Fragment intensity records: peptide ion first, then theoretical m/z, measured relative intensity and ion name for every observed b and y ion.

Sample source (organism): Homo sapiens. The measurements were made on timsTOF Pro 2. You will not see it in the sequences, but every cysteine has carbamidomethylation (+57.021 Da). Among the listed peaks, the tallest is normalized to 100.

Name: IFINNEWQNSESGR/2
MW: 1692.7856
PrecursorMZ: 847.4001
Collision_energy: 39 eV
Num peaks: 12
319.172 86 y3+
488.287 100 b4+
535.247 64 y5+
649.290 57 y6+
731.372 75 b6+
777.349 70 y7+
917.452 6 b7+
963.428 67 y8+
1045.510 43 b8+
1092.470 67 y9+
1206.513 38 y10+
1320.556 17 y11+

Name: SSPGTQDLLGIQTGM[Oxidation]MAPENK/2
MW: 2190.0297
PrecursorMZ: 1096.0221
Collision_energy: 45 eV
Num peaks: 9
487.251 100 y4+
558.288 87 y5+
786.363 61 b8+
899.447 90 b9+
956.468 34 b10+
1069.552 41 b11+
1292.597 31 y12+
1298.659 67 b13+
1405.681 38 y13+

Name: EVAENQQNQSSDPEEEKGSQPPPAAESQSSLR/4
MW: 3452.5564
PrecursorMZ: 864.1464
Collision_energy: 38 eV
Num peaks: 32
375.235 32 y3+
462.267 30 y4+
523.267 54 y10++
543.241 14 b5+
571.794 52 y11++
590.326 29 y5+
620.320 100 y12++
671.299 43 b6+
677.358 49 y6+
756.376 31 y15++
799.358 26 b7+
806.400 38 y7+
820.424 47 y16++
877.437 65 y8+
913.401 4 b8+
948.474 33 y9+
1000.427 41 b18++
1041.460 21 b9+
1043.943 37 b19++
1045.527 37 y10+
1062.514 49 y20++
1107.973 39 b20++
1120.027 29 y21++
1142.580 47 y11+
1156.499 19 b21++
1163.543 38 y22++
1207.059 52 y23++
1215.524 33 b11+
1239.633 43 y12+
1289.070 21 b24++
1328.110 26 y25++
1330.551 23 b12+

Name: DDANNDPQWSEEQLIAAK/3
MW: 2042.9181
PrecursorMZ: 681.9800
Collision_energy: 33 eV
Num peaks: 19
231.061 52 b2+
289.187 59 y3+
402.271 44 y4+
416.141 49 b4+
515.355 49 y5+
530.184 36 b5+
587.809 80 y10++
643.414 33 y6+
645.211 100 b6+
700.364 59 y12++
742.264 25 b7+
772.456 34 y7+
870.322 59 b8+
901.499 25 y8+
988.531 28 y9+
1056.402 38 b9+
1143.434 41 b10+
1174.610 40 y10+
1399.722 31 y12+

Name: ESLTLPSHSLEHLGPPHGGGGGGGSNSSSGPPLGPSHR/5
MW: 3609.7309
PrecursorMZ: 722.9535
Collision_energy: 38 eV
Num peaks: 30
217.082 48 b2+
330.166 41 b3+
382.214 55 y7++
430.741 100 y8++
431.214 68 b4+
459.251 57 y9++
496.263 89 y4+
546.283 53 y11++
553.284 32 y5+
589.799 55 y12++
646.821 33 y13++
666.333 17 b12++
666.368 39 y6+
718.847 37 y15++
722.875 45 b13++
751.386 52 b14++
763.421 77 y7+
832.890 42 y19++
848.439 27 b16++
860.474 34 y8+
889.912 28 y21++
917.495 28 y9+
1004.527 41 y10+
1006.968 31 y23++
1055.494 26 y24++
1091.559 16 y11+
1116.543 4 b24++
1140.547 56 y26++
1260.597 55 b27++
1273.598 29 y28++

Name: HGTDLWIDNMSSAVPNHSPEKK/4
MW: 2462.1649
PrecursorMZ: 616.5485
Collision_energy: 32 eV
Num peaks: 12
355.666 57 b6++
411.162 76 b4+
468.749 100 y8++
501.303 68 y4+
524.246 50 b5+
588.335 60 y5+
597.317 36 y11++
710.326 37 b6+
725.394 42 y6+
764.348 52 b14++
936.490 31 y8+
1052.480 38 b9+

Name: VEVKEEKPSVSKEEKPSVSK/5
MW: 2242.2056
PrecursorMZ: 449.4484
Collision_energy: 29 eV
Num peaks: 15
229.118 72 b2+
259.153 6 y5++
420.245 80 y4+
456.282 37 b4+
517.298 100 y5+
559.806 42 y10++
585.324 41 b5+
609.340 54 y11++
652.856 62 y12++
701.383 59 y13++
765.430 46 y14++
774.436 32 y7+
829.952 67 y15++
903.478 25 y8+
939.515 70 b8+

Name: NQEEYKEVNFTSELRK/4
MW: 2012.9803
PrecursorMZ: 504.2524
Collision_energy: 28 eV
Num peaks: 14
243.109 49 b2+
416.298 35 y3+
440.748 41 y7++
497.769 33 y8++
510.735 48 b8++
545.341 35 y4+
547.304 52 y9++
611.825 44 y10++
632.373 100 y5+
733.420 67 y6+
757.404 3 y12++
821.925 29 y13++
994.532 41 y8+
1020.463 25 b8+

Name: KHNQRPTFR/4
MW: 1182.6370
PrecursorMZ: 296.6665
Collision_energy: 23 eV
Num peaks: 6
322.187 67 y2+
338.698 96 y5++
380.204 78 b3+
402.727 100 y6++
423.235 82 y3+
520.288 64 y4+

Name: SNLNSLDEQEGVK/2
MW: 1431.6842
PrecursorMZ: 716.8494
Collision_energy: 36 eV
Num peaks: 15
202.082 74 b2+
246.181 42 y2+
303.203 13 y3+
315.166 63 b3+
429.209 48 b4+
432.245 29 y4+
516.241 27 b5+
560.304 37 y5+
689.346 22 y6+
744.352 33 b7+
804.373 88 y7+
917.457 100 y8+
1004.490 41 y9+
1118.532 30 y10+
1231.616 23 y11+

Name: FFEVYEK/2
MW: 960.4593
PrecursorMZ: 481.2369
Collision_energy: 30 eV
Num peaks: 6
276.155 13 y2+
295.144 34 b2+
439.219 48 y3+
538.287 28 y4+
667.330 100 y5+
814.398 29 y6+